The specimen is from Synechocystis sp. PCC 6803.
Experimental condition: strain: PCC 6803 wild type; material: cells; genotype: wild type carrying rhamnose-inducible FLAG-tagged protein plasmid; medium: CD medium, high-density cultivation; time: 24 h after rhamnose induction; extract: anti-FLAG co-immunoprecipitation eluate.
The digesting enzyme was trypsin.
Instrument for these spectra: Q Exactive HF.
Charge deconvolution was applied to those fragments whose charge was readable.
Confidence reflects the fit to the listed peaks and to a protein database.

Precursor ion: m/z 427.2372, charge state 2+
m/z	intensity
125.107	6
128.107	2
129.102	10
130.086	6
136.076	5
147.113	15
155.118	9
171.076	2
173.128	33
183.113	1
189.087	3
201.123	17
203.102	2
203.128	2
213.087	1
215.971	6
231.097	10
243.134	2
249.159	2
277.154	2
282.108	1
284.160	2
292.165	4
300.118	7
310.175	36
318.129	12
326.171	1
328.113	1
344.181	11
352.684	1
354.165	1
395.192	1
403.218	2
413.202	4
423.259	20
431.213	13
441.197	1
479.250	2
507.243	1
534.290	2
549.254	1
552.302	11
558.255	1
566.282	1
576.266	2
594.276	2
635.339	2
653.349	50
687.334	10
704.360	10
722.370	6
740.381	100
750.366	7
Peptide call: LSTELYK
Chance of being right: 99%
Could also be: nothing close
Modifications: none | Molecular formula: C39H64N8O13 | Calculated monoisotopic mass: 852.4593 Da | Precursor mass error: +0.7 ppm | Bond coverage: 6 of 6 | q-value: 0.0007 | Protein match: Photosystem I reaction center subunit XII (psaM, P72986) | Neutral mass: 852.460 Da | Order taken from the database: none
Peak assignments: 147.113 y1 | 310.175 y2 | 423.259 y3 | 552.302 y4 | 653.349 y5 | 740.381 y6 | 201.123 b2 | 431.213 b4 | 129.102 y1-H2O | 130.086 y1-NH3 | 292.165 y2-H2O | 534.290 y4-H2O | 635.339 y5-H2O | 722.370 y6-H2O | 183.113 b2-H2O | 284.160 b3-H2O | 413.202 b4-H2O | 173.128 a2 | 403.218 a4 | 171.076 int. ST-H2O | 189.087 int. ST | 203.102 int. TE-CO | 213.087 int. TE-H2O | 231.097 int. TE | 243.134 int. EL | 249.159 int. LY-CO | 277.154 int. LY | 300.118 int. STE-H2O | 318.129 int. STE | 326.171 int. TEL-H2O | 344.181 int. TEL | 507.243 int. TELY | 136.076 immonium Y